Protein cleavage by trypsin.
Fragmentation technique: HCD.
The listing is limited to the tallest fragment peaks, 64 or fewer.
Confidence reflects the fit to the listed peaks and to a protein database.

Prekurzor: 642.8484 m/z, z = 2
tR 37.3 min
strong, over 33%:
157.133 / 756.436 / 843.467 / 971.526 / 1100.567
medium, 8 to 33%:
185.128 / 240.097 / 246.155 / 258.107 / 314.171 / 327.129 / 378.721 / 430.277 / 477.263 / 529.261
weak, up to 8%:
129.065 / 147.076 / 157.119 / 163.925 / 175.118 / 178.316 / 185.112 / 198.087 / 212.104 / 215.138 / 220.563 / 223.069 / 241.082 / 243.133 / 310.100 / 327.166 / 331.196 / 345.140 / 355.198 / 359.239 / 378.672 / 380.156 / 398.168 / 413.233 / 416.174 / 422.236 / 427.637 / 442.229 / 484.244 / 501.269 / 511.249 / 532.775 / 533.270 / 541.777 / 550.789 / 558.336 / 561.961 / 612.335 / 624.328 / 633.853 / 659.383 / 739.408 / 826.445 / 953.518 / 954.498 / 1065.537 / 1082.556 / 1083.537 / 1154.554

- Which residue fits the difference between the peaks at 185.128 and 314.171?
  The separation is 129.043, consistent with glutamate (E) at residue mass 129.043.

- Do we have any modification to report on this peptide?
  No, nothing to report.

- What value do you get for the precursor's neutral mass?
  First m/z − 1.00728, then × 2: 1283.682 Da.

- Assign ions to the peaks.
  y1+ +R = 175.118, y2+ +A = 246.155, y3+ +L = 359.239, y4+ +A = 430.277, y5+ +Q = 558.336, y6+ +T = 659.383, y7+ +P = 756.436, y7++ = 378.721, y8+ +S = 843.467, y8++ = 422.236, y9+ +Q = 971.526, y10+ +E = 1100.567, y10++ = 550.789, b2+ +AI = 185.128, b3+ +E = 314.171, b4+ +Q = 442.229, b5+ +S = 529.261, y7-NH3+ = 739.408, y8-NH3+ = 826.445, y8-H2O++ = 413.233, y9-H2O+ = 953.518, y9-NH3+ = 954.498, y9-H2O++ = 477.263, y10-H2O+ = 1082.556, y10-NH3+ = 1083.537, y10-H2O++ = 541.777, b5-H2O+ = 511.249, a2+ = 157.133, a5+ = 501.269, internal-IE-CO = 215.138, internal-EQ-H2O = 240.097, internal-IE = 243.133, internal-EQ = 258.107, internal-EQS-H2O = 327.129, internal-PTQ = 327.166, internal-EQS = 345.140

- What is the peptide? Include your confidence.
  - AIEQSPTQALAR	0.99

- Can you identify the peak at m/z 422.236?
  The peak at m/z 422.236 is y8++: the last 8 residues (SPTQALAR), charge 2+.